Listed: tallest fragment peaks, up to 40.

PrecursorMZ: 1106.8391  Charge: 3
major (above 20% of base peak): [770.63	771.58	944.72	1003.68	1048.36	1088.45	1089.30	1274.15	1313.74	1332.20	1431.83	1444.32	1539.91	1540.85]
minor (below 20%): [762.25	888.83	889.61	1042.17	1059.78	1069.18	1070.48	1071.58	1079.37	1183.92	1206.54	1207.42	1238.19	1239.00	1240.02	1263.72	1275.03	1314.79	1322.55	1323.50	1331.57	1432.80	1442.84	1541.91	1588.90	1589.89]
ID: YPSAVRPFYTMPC(+57.02)SDDPAYSNSYDVFIR [good, 90%]
PTMs: carbamidomethylation on C13; Molecular formula: C150H212N36O46S2; Monoisotopic mass: 3317.4798 Da; Intensity explained: 24%; Cleavages seen: 6 of 27; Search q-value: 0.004; Taxon: Chlamydomonas reinhardtii; Precursor neutral mass: 3317.495 Da
Peak labels: 1274.15 [y21 2+], 1313.74 [b11], 1003.68 [y17 2+], 944.72 [b16 2+], 1431.83 [y12], 1314.79 [b11 M+1], 1432.80 [y12 M+1], 1069.18 [y18 2+], 1442.84 [b25 2+], 1263.72 [y10]

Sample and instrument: Sample species: Chlamydomonas reinhardtii. Sample conditions: run type: fraction series; strain: UTEX 2337 (cell wall-less); material: whole cells; extract: nuclear extract (CelLytic PN kit); method: size exclusion fractionation (BioSep-SEC-s4000), Orbitrap Fusion; fraction: 27. The enzyme used for digestion was trypsin. Fragment masses are of low resolution, good to about 0.5 m/z.